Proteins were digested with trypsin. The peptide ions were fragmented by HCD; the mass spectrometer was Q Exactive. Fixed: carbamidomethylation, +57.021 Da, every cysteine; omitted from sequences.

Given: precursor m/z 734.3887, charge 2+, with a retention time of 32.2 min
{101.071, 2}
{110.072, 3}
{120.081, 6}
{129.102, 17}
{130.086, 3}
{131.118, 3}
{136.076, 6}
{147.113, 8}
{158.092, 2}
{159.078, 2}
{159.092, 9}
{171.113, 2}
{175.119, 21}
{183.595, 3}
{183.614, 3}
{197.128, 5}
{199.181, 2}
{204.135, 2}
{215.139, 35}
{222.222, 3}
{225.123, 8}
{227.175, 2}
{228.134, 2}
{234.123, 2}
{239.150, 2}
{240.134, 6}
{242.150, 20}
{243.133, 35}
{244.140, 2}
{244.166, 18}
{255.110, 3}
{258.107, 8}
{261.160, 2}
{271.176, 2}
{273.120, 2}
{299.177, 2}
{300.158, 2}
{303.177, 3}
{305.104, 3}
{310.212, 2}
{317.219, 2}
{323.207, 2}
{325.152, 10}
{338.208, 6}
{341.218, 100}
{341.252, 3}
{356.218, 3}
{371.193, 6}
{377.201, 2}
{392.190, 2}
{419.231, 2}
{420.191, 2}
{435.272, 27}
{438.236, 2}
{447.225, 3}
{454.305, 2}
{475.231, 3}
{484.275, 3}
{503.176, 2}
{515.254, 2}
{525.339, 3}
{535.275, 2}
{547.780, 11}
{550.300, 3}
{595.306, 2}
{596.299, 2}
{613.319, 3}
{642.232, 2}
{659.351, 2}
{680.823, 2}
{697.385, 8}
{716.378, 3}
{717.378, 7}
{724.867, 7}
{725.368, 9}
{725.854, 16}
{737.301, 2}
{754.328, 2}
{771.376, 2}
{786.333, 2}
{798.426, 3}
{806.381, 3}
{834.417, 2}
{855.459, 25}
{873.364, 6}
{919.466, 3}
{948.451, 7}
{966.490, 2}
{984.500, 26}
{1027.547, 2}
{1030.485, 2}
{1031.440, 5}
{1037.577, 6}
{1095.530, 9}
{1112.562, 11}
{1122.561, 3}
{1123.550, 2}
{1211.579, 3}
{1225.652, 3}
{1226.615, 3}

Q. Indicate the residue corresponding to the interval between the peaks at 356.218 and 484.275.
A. Gap of 128.057 observed, consistent with residue mass 128.059 for glutamine (Q).

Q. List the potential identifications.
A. EIIQEGTGDALPPK
Est. probability: 99%

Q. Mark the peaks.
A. imm(Q) 101.071; y1-H2O 129.102; y1-NH3 130.086; y1 147.113; int(GT) 159.078; int(II-CO) 199.181; a2 215.139; b2-H2O 225.123; int(II) 227.175; int(IQ) 242.150; b2 243.133; y2 244.166; int(QE) 258.107; int(DAL) 300.158; y3-H2O 323.207; b3-H2O 338.208; y3 341.218; b3 356.218; int(IQE) 371.193; y9-H2O 2+ 419.231; y4 454.305; b4 484.275; y5 525.339; y11-H2O 2+ 547.780; b5-H2O 595.306; b5-NH3 596.299; b5 613.319; y7 697.385; y8 798.426; y9 855.459; y10-H2O 966.490; y10 984.500; y11-NH3 1095.530; y11 1112.562; y12 1225.652

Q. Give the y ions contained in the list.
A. y1, y2, y3, y4, y5, y7, y8, y9, y10, y11 and y12.